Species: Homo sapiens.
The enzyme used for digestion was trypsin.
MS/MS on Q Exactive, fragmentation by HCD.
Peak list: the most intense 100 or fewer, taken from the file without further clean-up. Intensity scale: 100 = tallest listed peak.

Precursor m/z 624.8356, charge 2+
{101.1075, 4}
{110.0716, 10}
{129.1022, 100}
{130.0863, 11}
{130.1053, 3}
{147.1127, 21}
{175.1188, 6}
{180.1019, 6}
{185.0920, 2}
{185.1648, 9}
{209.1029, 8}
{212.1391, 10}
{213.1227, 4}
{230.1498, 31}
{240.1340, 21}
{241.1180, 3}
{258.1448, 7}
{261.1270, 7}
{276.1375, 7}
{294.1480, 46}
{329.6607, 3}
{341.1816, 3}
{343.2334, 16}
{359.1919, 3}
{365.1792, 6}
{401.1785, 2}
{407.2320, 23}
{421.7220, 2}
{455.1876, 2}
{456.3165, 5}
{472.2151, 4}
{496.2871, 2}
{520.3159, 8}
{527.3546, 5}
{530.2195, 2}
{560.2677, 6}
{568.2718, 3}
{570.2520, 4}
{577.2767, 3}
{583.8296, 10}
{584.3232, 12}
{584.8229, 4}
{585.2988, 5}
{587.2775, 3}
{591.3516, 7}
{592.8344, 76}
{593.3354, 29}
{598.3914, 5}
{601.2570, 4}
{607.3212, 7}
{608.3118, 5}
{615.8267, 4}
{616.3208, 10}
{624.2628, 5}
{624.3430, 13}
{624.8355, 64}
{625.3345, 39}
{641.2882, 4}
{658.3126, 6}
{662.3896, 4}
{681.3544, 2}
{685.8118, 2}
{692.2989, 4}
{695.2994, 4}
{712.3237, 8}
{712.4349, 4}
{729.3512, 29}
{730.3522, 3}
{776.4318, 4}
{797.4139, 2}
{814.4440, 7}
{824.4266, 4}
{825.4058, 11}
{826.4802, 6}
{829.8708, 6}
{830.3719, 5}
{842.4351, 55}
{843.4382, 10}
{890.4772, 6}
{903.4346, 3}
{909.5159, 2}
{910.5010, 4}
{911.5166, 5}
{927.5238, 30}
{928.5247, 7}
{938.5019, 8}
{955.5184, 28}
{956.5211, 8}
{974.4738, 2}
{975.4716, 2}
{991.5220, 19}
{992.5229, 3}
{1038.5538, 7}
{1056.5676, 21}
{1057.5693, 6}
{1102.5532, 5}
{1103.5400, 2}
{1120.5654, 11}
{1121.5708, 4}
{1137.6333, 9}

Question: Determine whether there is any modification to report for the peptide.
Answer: Yes. Modification list: oxidation on M10.

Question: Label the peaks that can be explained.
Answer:
101.1075,a1
129.1022,y1-H2O
130.0863,y1-NH3
130.1053,y1-H2O isotope
147.1127,y1
230.1498,a2
240.1340,b2-H2O
241.1180,b2-NH3
258.1448,b2
261.1270,IM(ox) internal
276.1375,y2-H2O
294.1480,y2
329.6607,b6^2
341.1816,b3-H2O
343.2334,y3-CH4SO
359.1919,b3
365.1792,b7^2
401.1785,TNNA internal
407.2320,y3
421.7220,b8^2
456.3165,y4-CH4SO
520.3159,y4
527.3546,y5-CH4SO
570.2520,b5-NH3
587.2775,b5
591.3516,y5
592.8344,p-CH4SO^2
593.3354,p-CH4SO^2 isotope
598.3914,y6-CH4SO
615.8267,p-H2O^2
616.3208,p-NH3^2
624.8355,p^2
625.3345,p^2 isotope
641.2882,b6-NH3
658.3126,b6
662.3896,y6
712.3237,b7-NH3
712.4349,y7-CH4SO
729.3512,b7
730.3522,b7 isotope
776.4318,y7
814.4440,a8
824.4266,b8-H2O
825.4058,b8-NH3
826.4802,y8-CH4SO
842.4351,b8
843.4382,b8 isotope
890.4772,y8
927.5238,a9
928.5247,a9 isotope
955.5184,b9
956.5211,b9 isotope
991.5220,y9
992.5229,y9 isotope
1038.5538,b10-CH4SO
1056.5676,y10-CH4SO
1057.5693,y10-CH4SO isotope
1102.5532,b10
1103.5400,y10-NH3
1120.5654,y10
1121.5708,y10 isotope

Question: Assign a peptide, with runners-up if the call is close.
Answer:
1. KETNNAAIIM(ox)K (confidence 0.99)

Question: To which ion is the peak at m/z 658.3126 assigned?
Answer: It is b6 at m/z 658.3126: the first 6 residues (KETNNA), charge 1+.

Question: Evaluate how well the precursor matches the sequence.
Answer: The computed m/z is 624.8345; the error is therefore +1.8 ppm.

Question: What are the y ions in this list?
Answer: y1, y2, y3, y4, y5, y6, y7, y8, y9 and y10.